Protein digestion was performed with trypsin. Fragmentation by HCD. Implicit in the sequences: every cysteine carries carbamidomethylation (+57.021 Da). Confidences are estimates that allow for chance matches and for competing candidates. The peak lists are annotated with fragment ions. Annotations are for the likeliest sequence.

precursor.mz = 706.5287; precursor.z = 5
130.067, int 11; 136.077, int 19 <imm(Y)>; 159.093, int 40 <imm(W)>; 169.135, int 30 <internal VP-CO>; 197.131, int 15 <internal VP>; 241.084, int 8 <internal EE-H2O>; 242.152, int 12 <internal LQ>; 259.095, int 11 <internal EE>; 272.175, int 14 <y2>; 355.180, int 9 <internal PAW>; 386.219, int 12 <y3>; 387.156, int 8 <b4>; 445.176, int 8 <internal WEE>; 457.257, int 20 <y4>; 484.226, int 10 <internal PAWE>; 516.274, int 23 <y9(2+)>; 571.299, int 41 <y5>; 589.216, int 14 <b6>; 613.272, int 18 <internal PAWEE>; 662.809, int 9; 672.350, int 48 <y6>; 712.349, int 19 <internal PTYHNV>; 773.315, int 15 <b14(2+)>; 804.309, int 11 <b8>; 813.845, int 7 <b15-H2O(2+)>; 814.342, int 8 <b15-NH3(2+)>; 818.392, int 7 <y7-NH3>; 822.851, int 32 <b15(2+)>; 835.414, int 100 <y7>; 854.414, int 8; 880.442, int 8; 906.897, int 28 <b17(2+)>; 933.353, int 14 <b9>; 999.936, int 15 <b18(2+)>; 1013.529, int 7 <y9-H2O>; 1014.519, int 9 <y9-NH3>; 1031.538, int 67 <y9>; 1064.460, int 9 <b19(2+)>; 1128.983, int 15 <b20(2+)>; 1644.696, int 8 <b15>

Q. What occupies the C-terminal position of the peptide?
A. Residue: arginine (R).

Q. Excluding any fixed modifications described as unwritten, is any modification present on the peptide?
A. No, none.

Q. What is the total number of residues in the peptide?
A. Its length is 31 residues.

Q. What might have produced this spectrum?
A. SPSDSDSQEPTYHNVPAWEELQPVYTNANPR - 98%

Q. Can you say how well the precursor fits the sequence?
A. +5.8 ppm, based on a calculated m/z of 706.5246.

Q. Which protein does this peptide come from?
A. Fc receptor-like protein 5 (FCRL5, Q96RD9), residues 888 to 918.

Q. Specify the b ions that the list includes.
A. b4, b6, b8, b9, b14, b15, b17, b18, b19 and b20.

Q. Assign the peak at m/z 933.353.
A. The peak at m/z 933.353 is the ion b9, which here means the first 9 residues (SPSDSDSQE), charge 1+.